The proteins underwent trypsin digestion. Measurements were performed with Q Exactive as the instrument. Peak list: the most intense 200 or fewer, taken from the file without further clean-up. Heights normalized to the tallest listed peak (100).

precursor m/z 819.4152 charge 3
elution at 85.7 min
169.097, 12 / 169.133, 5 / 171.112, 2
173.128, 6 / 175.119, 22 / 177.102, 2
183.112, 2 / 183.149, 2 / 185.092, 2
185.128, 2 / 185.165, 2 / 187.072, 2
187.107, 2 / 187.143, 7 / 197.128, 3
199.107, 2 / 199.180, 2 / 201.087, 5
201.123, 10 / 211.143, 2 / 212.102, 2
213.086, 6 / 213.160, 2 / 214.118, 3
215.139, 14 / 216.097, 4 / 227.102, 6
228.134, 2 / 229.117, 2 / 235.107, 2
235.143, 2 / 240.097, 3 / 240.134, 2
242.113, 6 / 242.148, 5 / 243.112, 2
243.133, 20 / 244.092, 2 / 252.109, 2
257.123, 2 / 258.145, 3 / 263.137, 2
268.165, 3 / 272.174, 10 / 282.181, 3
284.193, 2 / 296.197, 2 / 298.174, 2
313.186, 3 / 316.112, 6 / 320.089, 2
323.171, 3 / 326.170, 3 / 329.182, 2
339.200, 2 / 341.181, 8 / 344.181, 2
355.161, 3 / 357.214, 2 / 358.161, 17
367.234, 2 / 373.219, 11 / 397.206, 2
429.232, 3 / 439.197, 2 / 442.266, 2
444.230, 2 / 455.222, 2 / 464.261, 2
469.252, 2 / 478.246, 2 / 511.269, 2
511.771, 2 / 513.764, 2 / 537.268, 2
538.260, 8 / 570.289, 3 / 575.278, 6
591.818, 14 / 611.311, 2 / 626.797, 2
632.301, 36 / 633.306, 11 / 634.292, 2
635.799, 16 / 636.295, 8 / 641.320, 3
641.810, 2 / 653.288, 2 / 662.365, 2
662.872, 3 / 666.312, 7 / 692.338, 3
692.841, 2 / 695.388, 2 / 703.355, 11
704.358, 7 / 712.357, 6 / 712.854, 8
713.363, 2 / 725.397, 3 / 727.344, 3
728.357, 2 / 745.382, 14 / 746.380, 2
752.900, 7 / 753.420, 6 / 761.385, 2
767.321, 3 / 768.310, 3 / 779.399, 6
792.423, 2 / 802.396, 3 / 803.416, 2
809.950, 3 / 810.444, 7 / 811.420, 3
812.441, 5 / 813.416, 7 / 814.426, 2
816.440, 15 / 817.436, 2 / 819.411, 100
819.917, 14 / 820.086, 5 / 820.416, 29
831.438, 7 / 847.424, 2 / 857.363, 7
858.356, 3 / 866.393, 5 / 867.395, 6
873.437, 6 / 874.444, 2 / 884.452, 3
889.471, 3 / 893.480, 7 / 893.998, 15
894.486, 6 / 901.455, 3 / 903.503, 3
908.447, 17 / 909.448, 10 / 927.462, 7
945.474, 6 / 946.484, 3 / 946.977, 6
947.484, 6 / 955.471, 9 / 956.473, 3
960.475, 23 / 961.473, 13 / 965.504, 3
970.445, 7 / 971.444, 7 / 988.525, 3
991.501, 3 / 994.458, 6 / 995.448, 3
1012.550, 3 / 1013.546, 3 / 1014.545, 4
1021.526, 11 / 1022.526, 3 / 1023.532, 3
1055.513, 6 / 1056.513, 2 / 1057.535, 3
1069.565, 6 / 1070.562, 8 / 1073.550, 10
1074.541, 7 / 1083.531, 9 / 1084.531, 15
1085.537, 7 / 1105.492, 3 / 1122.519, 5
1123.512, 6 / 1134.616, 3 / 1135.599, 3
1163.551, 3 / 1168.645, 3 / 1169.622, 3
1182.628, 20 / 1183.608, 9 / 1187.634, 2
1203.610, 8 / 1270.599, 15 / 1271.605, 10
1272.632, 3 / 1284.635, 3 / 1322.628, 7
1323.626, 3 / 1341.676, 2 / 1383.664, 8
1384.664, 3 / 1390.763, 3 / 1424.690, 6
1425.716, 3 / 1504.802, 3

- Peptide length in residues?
  23 residues.

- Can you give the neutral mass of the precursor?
  Neutral mass: 2455.224 Da; formula: (m/z − 1.00728) × 3.

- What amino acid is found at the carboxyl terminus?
  R, that is, arginine.

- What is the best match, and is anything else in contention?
  TTLREPDAAAEDLLSQLGSDTPR
Estimated probability: 95%

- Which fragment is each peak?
  y(1)+	175.119
b(2)-H2O+	185.092
internal AAA	214.118
b(4)-NH3++	228.134
internal LGS-H2O	240.134
internal LGS	258.145
y(2)+	272.174
b(3)-H2O+	298.174
internal AED	316.112
internal LSQ	329.182
b(6)-NH3++	341.181
internal PDAA	355.161
internal EDL	358.161
y(3)+	373.219
internal DLLS	429.232
internal LLSQ	442.266
b(9)++	478.246
b(10)++	513.764
y(5)+	575.278
b(12)-H2O++	626.797
y(6)+	632.301
y(6)+ iso1	633.306
b(12)++	635.799
b(12)++ iso1	636.295
b(13)++	692.338
b(13)++ iso1	692.841
y(7)-NH3+	728.357
y(7)+	745.382
y(7)+ iso1	746.380
b(7)+	813.416
b(7)+ iso1	814.426
p+++	819.411
b(16)-H2O++	847.424
y(8)+	873.437
y(8)+ iso1	874.444
b(8)+	884.452
b(9)+	955.471
b(9)+ iso1	956.473
y(9)+	960.475
y(9)+ iso1	961.473
y(10)+	1073.550
b(21)-NH3++	1084.531
y(11)-H2O+	1168.645
y(11)-NH3+	1169.622
b(12)+	1270.599
b(12)+ iso1	1271.605
y(12)-NH3+	1284.635
b(13)+	1383.664
b(13)+ iso1	1384.664

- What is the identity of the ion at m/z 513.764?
  m/z 513.764 is assigned as b(10)++, that is, the first 10 residues (TTLREPDAAA), charge 2+.

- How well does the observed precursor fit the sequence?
  The m/z should be 819.4136 in theory, so the error is +1.9 ppm.